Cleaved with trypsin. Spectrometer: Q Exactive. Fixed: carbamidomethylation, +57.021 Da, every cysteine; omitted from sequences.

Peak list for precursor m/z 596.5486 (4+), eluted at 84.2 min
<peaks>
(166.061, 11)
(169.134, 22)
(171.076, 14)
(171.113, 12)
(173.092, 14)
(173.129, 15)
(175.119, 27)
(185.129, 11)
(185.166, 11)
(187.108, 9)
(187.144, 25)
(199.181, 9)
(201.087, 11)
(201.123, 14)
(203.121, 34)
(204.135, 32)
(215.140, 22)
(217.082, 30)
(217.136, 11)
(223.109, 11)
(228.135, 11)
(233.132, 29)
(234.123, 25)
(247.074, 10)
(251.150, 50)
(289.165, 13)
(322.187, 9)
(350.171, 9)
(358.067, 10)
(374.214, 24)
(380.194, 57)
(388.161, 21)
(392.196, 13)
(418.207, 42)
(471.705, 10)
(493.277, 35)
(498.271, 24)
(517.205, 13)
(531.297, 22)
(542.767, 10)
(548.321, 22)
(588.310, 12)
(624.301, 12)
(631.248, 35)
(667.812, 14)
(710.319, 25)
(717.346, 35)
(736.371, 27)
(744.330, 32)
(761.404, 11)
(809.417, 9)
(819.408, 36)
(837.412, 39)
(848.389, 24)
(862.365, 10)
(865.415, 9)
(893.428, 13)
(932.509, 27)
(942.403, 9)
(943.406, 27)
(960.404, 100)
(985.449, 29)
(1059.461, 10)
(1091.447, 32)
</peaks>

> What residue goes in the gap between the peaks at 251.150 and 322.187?
Difference 71.037, in line with alanine (A) (residue mass 71.037).

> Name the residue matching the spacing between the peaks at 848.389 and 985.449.
The difference is 137.060, which corresponds to histidine (H), residue mass 137.059.

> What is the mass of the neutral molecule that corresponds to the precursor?
Computed: 2382.165 Da. Method: (m/z − 1.00728) × 4.

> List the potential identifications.
LHALEGDTIVSYVHNAAAEGMGK 99%

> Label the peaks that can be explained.
  187.108 y2-17
  204.135 y2
  251.150 b2
  322.187 b3
  350.171 internal-VSY
  392.196 y4
  542.767 y11^2
  624.301 y12^2
  667.812 y13^2
  717.346 y14^2
  809.417 a8
  819.408 b8-18
  837.412 b8
  848.389 y9
  985.449 y10

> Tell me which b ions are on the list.
b2, b3 and b8.